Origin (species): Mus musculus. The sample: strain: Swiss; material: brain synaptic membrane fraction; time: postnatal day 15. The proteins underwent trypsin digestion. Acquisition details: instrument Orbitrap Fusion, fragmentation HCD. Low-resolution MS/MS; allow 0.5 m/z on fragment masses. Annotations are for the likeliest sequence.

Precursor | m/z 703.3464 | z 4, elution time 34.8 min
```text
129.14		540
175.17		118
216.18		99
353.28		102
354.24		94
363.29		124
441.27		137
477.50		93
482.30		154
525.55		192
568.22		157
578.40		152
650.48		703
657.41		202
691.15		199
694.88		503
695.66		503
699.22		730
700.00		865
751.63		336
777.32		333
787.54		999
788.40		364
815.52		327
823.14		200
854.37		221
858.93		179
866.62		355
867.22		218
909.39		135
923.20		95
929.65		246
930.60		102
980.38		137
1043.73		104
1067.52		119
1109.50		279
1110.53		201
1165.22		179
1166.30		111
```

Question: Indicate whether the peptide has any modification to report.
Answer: Nope.

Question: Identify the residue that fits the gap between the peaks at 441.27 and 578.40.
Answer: The step is 137.13; histidine (H) has residue mass 137.06 and matches it.

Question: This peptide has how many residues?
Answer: 25 amino acid residues.

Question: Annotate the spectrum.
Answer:
  175.17 y1 +R
  441.27 y3 +HE
  578.40 y4 +H
  363.29 y5²⁺ +F
  854.37 y6 +E
  477.50 y7²⁺ +V
  1067.52 y8 +N
  787.54 y12²⁺
  525.55 y12³⁺
  568.22 y13³⁺ +K
  1165.22 y20²⁺
  482.30 b5
  909.39 b10
  980.38 b11 +A
  1109.50 b12 +E
  823.14 b16²⁺
  929.65 b18²⁺ +VN
  1043.73 b20²⁺ +VE
  777.32 y20³⁺ or b9-NH3
  699.22 precursor-H2O⁴⁺
  1110.53 b12 M+1

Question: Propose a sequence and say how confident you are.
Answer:
* KGPAQPGSADAEKPFYVNVEFHHER	0.99

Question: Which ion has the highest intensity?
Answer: m/z 787.54 is labelled y12²⁺, which refers to the last 12 residues (PFYVNVEFHHER), charge 2+.

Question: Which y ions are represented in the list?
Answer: y1, y3, y4, y5, y6, y7, y8, y12, y13 and y20.